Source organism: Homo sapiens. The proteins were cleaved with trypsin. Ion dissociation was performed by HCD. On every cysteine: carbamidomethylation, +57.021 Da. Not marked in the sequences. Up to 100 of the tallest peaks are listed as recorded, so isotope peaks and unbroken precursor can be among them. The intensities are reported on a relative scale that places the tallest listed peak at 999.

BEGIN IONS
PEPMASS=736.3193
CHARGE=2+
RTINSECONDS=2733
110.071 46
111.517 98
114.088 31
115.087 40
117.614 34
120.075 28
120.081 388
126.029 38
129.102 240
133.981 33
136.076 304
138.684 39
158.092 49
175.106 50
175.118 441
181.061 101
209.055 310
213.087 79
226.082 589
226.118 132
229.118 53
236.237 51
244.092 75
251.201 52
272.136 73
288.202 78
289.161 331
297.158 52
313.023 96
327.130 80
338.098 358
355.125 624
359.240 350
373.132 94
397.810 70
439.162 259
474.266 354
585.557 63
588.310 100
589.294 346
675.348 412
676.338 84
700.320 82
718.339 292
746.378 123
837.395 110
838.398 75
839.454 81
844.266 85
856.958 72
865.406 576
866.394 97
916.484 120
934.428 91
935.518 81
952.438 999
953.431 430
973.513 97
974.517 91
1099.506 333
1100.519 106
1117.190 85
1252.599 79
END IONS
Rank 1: ENEFSFEDN[+0.9840]AIR 99%
Chemical formula: C63H90N16O25; Calculated monoisotopic mass: 1470.6263 Da; Precursor mass error: -1.5 ppm; Explained intensity: 52%; Cleavages seen: 10 of 11; Precursor neutral mass: 1470.624 Da; Stretches of unproven order: E1-N2
Labelled peaks:
120.08 imm F
158.09 y1-NH3
175.12 y1
226.08 b2-H2O
244.09 b2
288.20 y2
355.13 b3-H2O
359.24 y3
373.13 b3
474.27 y4
589.29 y5
700.32 y6-H2O
718.34 y6
865.41 y7
934.43 y8-H2O
952.44 y8
1099.51 y9
1100.52 y9 13C